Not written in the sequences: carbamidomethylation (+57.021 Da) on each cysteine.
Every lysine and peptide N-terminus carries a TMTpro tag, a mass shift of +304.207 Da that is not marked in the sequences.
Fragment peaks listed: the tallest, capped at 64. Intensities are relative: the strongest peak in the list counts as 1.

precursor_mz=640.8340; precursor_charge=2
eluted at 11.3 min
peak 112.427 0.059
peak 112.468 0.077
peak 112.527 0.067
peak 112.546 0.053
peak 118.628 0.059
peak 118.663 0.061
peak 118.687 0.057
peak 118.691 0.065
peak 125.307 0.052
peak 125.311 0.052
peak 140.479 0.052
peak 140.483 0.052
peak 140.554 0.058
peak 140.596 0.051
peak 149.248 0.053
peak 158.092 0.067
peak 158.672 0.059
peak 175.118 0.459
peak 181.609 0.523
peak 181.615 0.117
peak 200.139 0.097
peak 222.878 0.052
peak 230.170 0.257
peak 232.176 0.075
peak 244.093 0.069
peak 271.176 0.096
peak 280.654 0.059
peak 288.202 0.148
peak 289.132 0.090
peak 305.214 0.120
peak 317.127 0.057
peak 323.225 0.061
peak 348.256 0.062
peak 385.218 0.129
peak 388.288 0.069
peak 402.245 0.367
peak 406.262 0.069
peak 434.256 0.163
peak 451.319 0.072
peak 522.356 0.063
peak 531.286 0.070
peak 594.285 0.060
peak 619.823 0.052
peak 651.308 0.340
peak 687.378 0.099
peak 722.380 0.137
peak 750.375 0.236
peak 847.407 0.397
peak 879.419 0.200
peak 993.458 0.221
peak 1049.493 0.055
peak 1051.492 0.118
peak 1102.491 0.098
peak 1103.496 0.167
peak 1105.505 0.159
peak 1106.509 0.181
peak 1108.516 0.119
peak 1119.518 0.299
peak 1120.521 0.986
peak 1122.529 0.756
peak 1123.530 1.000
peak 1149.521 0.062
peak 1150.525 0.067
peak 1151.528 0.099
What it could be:
  ECGVENIR, very high
Mods: only the fixed ones
Molecular formula: C46[13C]7H90N14[15N]2O18S
Theoretical neutral mass: 1279.6515 Da
Precursor mass error: +1.5 ppm
Bonds covered: 7 of 7
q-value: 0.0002
From protein: Ferrochelatase, mitochondrial (FECH, P22830)
Species: Homo sapiens
Labelled peaks: 175.118 = y1 | 288.202 = y2 | 402.245 = y3 | 531.286 = y4 | 687.378 = y6 | 847.407 = y7 | 434.256 = b1 | 594.285 = b2 | 651.308 = b3 | 750.375 = b4 | 879.419 = b5 | 993.458 = b6 | 158.092 = y1-NH3 | 271.176 = y2-NH3 | 385.218 = y3-NH3 | 406.262 = a1 | 722.380 = a4 | 317.127 = internal-CGV | 305.214 = intact tag

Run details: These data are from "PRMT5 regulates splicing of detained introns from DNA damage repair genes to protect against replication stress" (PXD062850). Organism(s): Homo sapiens. The sample: material: Merkel cell carcinoma cells. Cleaved with trypsin. The fragmentation method was HCD, and the measurements were made on Orbitrap Eclipse.